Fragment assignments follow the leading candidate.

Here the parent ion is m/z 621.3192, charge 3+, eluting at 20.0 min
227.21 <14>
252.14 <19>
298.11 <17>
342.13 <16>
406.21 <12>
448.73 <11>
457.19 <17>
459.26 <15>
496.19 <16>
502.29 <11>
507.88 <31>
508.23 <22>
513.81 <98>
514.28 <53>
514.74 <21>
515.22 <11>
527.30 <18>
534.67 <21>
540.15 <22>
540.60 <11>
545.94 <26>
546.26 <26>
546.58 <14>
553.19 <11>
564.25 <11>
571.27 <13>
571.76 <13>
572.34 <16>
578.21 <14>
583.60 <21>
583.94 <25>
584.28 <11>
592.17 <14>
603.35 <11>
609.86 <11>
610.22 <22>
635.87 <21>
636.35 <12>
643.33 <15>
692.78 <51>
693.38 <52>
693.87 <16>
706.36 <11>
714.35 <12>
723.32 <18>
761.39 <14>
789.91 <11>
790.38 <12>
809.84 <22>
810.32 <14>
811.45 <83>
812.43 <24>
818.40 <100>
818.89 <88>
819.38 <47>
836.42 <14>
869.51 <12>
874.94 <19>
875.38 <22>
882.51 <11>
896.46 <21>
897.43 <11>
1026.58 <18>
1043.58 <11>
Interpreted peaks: 459.26 (y3 +HFR) | 1026.58 (y8) | 513.81 (y8^2+) | 571.27 (y9^2+ +D) | 635.87 (y10^2+ +E) | 692.78 (y11^2+ +N) | 761.39 (y12^2+ +H) | 507.88 (y12^3+) | 789.91 (y13^2+ +G) | 818.40 (y14^2+ +G) | 874.94 (y15^2+ +L) | 227.21 (b2 +LL) | 836.42 (b8) | 896.46 (y7-NH3) | 897.43 (y7-NH3 M+1)
Assignment: LLGGHNEDLPSNRHFR (confidence 99%)
Modified residues: none
Precursor error: +0.8 ppm
Intensity explained: 30%
Bonds covered: 9 of 15
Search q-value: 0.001
From protein: BUD13 homolog (BUD13, Q9BRD0)
Position in protein: 105-120
Order not shown by the fragments: L9-R13, H14-R16

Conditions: The sample originates from Homo sapiens. Sample conditions: strain: HEK293A; material: cells; genotype: co-transfected NTD-RRP1B and CTD-PP1g split TurboID; treatment: biotin labeling; time: 4 h biotin labeling; extract: streptavidin affinity purification, on-bead digestion. Protein digestion was performed with trypsin. Mass spectrometer: LTQ Orbitrap. Fragmentation method: HCD. Expect fragment mass errors of up to 0.5 m/z.